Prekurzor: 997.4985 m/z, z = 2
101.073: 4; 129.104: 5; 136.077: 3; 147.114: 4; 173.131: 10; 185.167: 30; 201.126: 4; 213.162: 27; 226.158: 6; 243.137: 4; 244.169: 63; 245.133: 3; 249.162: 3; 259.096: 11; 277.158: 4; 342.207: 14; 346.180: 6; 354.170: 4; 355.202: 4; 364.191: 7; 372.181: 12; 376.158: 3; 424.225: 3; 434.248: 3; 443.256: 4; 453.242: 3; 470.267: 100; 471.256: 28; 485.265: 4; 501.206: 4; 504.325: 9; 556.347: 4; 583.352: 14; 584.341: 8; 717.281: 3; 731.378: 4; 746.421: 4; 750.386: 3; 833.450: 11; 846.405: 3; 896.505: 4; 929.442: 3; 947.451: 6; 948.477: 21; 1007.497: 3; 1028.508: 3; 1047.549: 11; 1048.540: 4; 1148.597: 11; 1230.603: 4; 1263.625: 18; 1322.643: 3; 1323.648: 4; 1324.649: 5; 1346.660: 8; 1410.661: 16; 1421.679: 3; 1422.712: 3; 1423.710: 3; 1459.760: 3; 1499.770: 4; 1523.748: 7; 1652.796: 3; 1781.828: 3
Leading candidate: VIEELM(ox)DTVDSYIPEPK (secure, 99%)
Mods: oxidation on M6
Theoretical neutral mass: 1992.9602 Da
Mass error: +11.2 ppm
Precursor neutral mass: 1992.982 Da
Assigned peaks:
y1 147.114
y2 244.169
y4 470.267
y5 583.352
y6 746.421
y7 833.450
y8 948.477
y9 1047.549
y10 1148.597
y11 1263.625
y12 1410.661
y13 1523.748
y14 1652.796
y15 1781.828
b2 213.162
b3 342.207
b4 471.256
b5 584.341
b6 731.378
b7 846.405
b8 947.451
y1-H2O 129.104
y2-H2O 226.158
y3-H2O 355.202
y12-CH4SO 1346.660
b4-H2O 453.242
b8-H2O 929.442
b9-H2O 1028.508
a2 185.167
a4 443.256
int. TV-CO 173.131
int. TV 201.126
int. IE 243.137
int. YI-CO 249.162
int. EE 259.096
int. YI 277.158
int. SYI-H2O 346.180
int. IEE-H2O 354.170
int. SYI 364.191
int. IEE 372.181
int. LM(ox)D 376.158
int. IEEL 485.265
Y immonium 136.077

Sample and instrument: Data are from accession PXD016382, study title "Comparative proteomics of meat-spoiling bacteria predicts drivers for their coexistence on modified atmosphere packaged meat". The sample: material: bacterial cells; medium: meat simulation medium; time: exponential growth phase. Digestion protease: trypsin. Which instrument and fragmentation? Q Exactive HF-X and HCD.